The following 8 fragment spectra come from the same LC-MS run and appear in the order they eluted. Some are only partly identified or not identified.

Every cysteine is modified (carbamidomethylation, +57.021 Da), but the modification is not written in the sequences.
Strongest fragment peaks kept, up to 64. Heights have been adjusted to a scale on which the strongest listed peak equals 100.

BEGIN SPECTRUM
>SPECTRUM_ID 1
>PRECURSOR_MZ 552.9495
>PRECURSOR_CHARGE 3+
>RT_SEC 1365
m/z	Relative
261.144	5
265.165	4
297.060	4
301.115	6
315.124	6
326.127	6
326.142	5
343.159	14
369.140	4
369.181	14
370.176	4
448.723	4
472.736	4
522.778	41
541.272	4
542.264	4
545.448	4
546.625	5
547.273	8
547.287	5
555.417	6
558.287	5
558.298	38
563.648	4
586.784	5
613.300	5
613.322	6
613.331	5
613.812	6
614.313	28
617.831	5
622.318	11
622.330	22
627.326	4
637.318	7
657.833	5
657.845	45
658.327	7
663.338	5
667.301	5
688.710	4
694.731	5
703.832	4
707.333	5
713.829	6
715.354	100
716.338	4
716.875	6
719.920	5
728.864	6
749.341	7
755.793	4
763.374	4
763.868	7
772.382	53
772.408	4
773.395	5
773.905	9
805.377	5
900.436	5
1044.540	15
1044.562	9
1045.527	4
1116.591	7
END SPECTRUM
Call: unidentified

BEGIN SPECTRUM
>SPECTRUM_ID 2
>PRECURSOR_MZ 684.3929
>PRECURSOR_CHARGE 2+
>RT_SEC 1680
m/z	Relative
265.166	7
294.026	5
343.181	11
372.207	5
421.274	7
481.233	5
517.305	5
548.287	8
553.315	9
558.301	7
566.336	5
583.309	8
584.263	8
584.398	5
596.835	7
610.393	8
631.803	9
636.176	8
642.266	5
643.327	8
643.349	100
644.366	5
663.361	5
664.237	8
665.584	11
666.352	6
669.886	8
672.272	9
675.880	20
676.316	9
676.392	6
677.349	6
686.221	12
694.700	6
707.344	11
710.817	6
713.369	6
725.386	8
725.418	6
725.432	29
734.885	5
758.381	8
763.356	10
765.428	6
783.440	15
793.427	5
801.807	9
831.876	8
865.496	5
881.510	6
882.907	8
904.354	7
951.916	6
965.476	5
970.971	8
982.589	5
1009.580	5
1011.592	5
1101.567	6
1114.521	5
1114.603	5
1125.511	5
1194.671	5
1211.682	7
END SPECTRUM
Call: RQVLLN(deam)GVQPSR - tentative, 55%
Interpreted peaks:
- b5, 610.393
- y6, 643.349
- precursor-NH3^2, 675.880
- b6, 725.432
- y7, 758.381
- b7-NH3, 765.428
- b8, 881.510
- b9, 1009.580
- y11-NH3, 1194.671
- y11, 1211.682

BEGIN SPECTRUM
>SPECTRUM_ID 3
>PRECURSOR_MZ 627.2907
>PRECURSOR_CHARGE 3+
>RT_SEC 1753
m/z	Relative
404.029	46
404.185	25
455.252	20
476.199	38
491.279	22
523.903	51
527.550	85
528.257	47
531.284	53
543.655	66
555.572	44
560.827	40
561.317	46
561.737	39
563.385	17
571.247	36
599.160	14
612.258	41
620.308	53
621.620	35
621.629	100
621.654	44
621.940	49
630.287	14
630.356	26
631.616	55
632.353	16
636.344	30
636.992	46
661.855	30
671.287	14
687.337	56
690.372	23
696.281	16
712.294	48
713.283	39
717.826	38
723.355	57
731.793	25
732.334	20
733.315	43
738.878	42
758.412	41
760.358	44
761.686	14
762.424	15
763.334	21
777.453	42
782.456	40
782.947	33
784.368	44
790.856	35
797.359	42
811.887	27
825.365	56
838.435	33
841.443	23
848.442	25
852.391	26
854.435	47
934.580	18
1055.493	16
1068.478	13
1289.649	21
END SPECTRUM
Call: CSRPGN(-nh3)GICHQVNLER - doubtful, 35%
Interpreted peaks:
- b8-H2O^2, 404.185
- y8^2, 528.257
- y4, 531.284
- b10^2, 561.737
- precursor-NH3^3, 621.620
- y5, 630.356
- b7, 712.294
- y6, 758.412
- b8, 825.365
- y8, 1055.493

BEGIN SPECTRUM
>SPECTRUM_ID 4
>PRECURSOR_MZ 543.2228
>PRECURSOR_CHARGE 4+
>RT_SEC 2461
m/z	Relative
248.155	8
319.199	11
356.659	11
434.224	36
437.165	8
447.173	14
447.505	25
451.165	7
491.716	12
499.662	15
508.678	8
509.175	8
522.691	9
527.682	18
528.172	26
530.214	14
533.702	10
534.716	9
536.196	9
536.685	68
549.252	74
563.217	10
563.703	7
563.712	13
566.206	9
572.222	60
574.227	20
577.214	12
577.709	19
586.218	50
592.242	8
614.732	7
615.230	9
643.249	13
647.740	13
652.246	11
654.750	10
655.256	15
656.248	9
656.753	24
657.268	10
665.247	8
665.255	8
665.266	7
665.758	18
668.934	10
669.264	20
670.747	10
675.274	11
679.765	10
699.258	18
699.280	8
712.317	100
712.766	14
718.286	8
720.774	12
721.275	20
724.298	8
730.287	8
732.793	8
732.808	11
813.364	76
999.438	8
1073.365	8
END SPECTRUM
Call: QYANDNGVDGVWTYDDATK with a calcium ion in place of two protons (+37.947 Da); the site is not settled - fairly confident, 90%
Interpreted peaks:
- y3, 319.199
- y6^2, 356.659
- y4, 434.224
- y8-NH3^2, 491.716
- y5, 549.252
- b5-H2O, 574.227
- b5, 592.242
- y11^2, 654.750
- y11^2 iso1, 655.256
- y6, 712.317
- y13-NH3^2, 724.298
- y13^2, 732.808
- y7, 813.364
- y8, 999.438

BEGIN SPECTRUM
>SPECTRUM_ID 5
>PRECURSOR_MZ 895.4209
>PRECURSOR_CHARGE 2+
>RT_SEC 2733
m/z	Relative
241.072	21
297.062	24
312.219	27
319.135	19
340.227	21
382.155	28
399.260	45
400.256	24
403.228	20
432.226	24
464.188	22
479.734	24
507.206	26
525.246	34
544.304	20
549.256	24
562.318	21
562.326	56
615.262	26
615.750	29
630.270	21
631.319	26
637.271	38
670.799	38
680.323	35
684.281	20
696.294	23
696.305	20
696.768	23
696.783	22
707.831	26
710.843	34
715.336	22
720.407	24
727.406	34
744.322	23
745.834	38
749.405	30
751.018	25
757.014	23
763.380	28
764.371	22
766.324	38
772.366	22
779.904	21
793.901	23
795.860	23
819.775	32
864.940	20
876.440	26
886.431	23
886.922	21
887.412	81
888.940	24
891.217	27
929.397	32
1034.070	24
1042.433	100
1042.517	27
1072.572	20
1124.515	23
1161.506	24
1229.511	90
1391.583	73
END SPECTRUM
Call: SIVVYWNYQNSTCR - tentative, 40%
Interpreted peaks:
- b4, 399.260
- b5-H2O, 544.304
- b5, 562.326
- y5, 637.271
- y10^2, 696.294
- y11^2, 745.834
- precursor-NH3^2, 886.922
- y8, 1042.433
- y10, 1391.583

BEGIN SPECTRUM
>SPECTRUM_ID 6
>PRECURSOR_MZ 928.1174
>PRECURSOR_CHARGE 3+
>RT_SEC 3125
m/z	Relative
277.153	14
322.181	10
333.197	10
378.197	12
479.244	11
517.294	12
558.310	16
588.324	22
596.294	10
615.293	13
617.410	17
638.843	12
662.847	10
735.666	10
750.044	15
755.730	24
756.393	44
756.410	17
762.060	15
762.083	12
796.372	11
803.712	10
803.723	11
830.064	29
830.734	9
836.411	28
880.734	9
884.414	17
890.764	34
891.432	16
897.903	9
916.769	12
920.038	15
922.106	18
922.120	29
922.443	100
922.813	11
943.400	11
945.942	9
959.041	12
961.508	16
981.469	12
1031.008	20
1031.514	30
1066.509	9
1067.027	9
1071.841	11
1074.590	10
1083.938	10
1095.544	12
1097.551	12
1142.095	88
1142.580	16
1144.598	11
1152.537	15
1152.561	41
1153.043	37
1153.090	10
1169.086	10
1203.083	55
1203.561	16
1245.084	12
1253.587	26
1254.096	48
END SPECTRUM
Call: IYTTN(deam)GAVADYFSTYGVTDISNPRR - fairly confident, 85%
Interpreted peaks:
- b2, 277.153
- b3, 378.197
- b4, 479.244
- precursor-H2O^3, 922.106
- precursor-NH3^3, 922.443
- y16^2, 945.942
- y17^2, 981.469
- y18^2, 1031.008
- y18^2 iso1, 1031.514
- y19^2, 1066.509
- y10-NH3, 1097.551
- y21^2, 1152.537
- y21^2 iso1, 1153.043
- y22^2, 1203.083
- y23-NH3^2, 1245.084
- y23^2, 1253.587
- y23^2 iso1, 1254.096

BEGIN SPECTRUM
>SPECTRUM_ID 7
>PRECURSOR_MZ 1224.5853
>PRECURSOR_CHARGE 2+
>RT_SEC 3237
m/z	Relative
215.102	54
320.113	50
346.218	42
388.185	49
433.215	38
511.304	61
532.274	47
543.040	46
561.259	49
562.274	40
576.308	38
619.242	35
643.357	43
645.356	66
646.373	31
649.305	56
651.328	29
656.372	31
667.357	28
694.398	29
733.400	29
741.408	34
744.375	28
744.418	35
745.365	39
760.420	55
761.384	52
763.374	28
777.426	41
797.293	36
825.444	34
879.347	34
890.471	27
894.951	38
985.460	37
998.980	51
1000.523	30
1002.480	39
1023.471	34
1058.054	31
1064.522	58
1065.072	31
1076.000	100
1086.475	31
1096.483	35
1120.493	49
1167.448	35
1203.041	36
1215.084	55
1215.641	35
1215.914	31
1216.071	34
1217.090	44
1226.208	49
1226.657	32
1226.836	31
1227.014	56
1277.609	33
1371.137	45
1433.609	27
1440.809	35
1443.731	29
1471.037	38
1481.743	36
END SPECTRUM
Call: N(deam)GFIQSLKDDPSQSANVLGEAQK isolated at M+1 - doubtful, 25% or N(deam)GFIQ(deam)SLKDDPSQSANVLGEAQK - doubtful, 10% or N(deam)GFIQSLKDDPSQSAN(deam)VLGEAQK - doubtful, 10%
Interpreted peaks under the best match:
- b4, 433.215
- y5, 532.274
- b5, 561.259
- y6, 645.356
- y7, 744.418
- b7, 761.384
- precursor-H2O^2, 1215.084
- y14, 1443.731

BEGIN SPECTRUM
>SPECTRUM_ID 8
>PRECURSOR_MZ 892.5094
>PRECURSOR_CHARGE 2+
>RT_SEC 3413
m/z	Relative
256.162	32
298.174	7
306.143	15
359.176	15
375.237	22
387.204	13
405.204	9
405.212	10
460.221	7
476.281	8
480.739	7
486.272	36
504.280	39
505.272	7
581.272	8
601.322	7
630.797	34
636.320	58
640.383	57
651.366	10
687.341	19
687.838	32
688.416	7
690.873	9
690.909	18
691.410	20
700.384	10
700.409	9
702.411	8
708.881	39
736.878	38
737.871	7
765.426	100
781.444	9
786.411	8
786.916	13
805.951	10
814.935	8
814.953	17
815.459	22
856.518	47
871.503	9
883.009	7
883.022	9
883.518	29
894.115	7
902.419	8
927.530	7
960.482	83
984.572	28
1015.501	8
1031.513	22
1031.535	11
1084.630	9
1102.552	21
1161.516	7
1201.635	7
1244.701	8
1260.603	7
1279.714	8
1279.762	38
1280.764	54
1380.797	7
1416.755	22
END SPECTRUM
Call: VVGFTPVVQPAEISVLK isolated at M+1 - tentative, 60%
Interpreted peaks:
- b3, 256.162
- int. TPV, 298.174
- int. GFT, 306.143
- int. VGFT, 405.212
- b5-H2O, 486.272
- b5, 504.280
- y12^2, 640.383
- y6, 688.416
- y13^2, 690.909
- y13^2 iso1, 691.410
- b7, 700.409
- y8, 856.518
- precursor-H2O^2, 883.022
- precursor-NH3^2, 883.518
- b9, 927.530
- y9, 984.572
- y12, 1279.762
- y12 iso1, 1280.764
- y13, 1380.797

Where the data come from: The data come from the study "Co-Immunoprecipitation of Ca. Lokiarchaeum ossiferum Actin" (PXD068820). Sample source (organism): Candidatus Lokiarchaeum ossiferum. Experimental condition: material: formaldehyde-crosslinked cell lysate; treatment: IgG beads (control); extract: immunoprecipitation, on-bead digest. Digestion protease: trypsin. Instrument = timsTOF HT.